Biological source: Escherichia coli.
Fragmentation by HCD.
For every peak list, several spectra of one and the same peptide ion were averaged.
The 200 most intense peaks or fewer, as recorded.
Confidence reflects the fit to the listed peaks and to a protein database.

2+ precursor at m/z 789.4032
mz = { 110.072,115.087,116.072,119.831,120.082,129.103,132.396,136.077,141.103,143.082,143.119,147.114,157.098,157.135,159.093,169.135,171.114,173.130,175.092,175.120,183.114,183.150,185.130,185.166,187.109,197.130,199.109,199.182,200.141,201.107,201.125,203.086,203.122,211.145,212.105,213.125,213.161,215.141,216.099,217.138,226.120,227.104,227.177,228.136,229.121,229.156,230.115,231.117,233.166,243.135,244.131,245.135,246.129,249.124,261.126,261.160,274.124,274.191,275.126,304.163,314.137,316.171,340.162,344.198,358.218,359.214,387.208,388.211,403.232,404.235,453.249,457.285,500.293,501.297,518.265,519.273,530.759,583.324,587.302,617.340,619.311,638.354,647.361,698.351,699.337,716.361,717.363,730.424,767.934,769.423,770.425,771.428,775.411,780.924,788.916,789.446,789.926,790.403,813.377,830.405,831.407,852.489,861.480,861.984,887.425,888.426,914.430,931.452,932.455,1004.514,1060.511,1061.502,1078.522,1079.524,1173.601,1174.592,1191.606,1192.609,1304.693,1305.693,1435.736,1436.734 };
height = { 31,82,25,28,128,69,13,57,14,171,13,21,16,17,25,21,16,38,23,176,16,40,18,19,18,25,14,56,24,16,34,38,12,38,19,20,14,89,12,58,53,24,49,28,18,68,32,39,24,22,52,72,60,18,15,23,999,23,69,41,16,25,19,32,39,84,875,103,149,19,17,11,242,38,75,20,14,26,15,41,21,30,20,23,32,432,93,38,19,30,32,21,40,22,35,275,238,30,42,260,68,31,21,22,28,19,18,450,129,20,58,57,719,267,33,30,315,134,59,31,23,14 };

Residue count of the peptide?
The peptide is 13 residues long.

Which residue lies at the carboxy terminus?
The residue is arginine (R).

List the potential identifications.
#1 [Carbamyl]-VMLLFTNPTDVER | 99%

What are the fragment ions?
a1 = 115.09 | F immonium = 120.08 | b1 = 143.08 | int(PT-CO) = 171.11 | y1 = 175.12 | int(PT) = 199.11 | int(LL-CO) = 199.18 | int(VE-CO) = 201.13 | int(NP) = 212.11 | int(TN) = 216.10 | int(ML-CO) = 217.14 | int(LL) = 227.18 | int(VE) = 229.12 | int(FT-H2O) = 231.12 | int(LF-CO) = 233.17 | int(ML) = 245.14 | a2 = 246.13 | int(FT) = 249.12 | int(LF) = 261.16 | b2 = 274.12 | b2 M+1 = 275.13 | y2 = 304.16 | int(PTD) = 314.14 | int(MLL) = 358.22 | a3 = 359.21 | b3 = 387.21 | b3 M+1 = 388.21 | y3 = 403.23 | y3 M+1 = 404.24 | b4 = 500.29 | b4 M+1 = 501.30 | y4 = 518.27 | y4 M+1 = 519.27 | y9-H2O²⁺ = 530.76 | y10-H2O²⁺ = 587.30 | y5 = 619.31 | b5 = 647.36 | y6-H2O = 698.35 | y6-NH3 = 699.34 | y6 = 716.36 | y6 M+1 = 717.36 | y7-NH3 = 813.38 | y7 = 830.41 | y7 M+1 = 831.41 | y8-NH3 = 914.43 | y8 = 931.45 | y8 M+1 = 932.46 | y9-H2O = 1060.51 | y9-H2O M+1 = 1061.50 | y9 = 1078.52 | y9 M+1 = 1079.52 | y10-H2O = 1173.60 | y10-H2O M+1 = 1174.59 | y10 = 1191.61 | y10 M+1 = 1192.61 | y11 = 1304.69 | y11 M+1 = 1305.69 | y12 = 1435.74 | y12 M+1 = 1436.73

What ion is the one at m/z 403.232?
The peak at m/z 403.232 is the ion y3, which here means the last 3 residues (VER), charge 1+.

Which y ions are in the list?
y1, y2, y3, y4, y5, y6, y7, y8, y9, y10, y11 and y12.

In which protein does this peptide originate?
PTS system mannose-specific EIIAB component (manX, P69797), residues 240 to 252.